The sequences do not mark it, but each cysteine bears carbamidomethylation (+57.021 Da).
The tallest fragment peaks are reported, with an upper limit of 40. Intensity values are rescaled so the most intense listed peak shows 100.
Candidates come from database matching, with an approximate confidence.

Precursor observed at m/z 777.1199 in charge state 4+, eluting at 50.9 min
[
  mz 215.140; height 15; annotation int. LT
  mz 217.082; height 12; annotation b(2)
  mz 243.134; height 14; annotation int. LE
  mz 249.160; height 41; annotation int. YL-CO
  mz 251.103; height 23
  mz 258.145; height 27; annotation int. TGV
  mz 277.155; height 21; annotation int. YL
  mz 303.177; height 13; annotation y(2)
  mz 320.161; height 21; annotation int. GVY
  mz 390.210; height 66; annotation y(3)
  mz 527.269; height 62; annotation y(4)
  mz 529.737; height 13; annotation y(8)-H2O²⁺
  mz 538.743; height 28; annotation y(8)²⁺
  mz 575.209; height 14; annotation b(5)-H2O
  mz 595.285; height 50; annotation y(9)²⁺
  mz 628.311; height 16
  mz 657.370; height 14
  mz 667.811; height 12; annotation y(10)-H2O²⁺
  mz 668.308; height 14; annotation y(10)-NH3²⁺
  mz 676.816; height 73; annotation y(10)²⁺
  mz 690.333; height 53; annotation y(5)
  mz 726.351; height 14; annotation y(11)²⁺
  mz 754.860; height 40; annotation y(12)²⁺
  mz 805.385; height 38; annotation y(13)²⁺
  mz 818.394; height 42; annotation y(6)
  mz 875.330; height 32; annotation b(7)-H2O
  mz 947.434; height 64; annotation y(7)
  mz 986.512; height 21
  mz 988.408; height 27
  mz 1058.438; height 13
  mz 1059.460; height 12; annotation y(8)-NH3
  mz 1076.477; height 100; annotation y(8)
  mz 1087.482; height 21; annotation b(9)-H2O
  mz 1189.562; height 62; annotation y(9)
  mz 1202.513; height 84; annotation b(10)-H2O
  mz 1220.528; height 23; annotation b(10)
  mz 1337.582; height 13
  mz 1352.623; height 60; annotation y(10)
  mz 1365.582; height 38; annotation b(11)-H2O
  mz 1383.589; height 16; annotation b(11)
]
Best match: ESFNDYHLVDYLTGVYLEEQYHSQR
Confidence: 0.99
Calculated mass: 3104.4152 Da; Error: +11.4 ppm; Intensity explained: 90%

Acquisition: The digestion used trypsin. These spectra were measured on Q Exactive HF.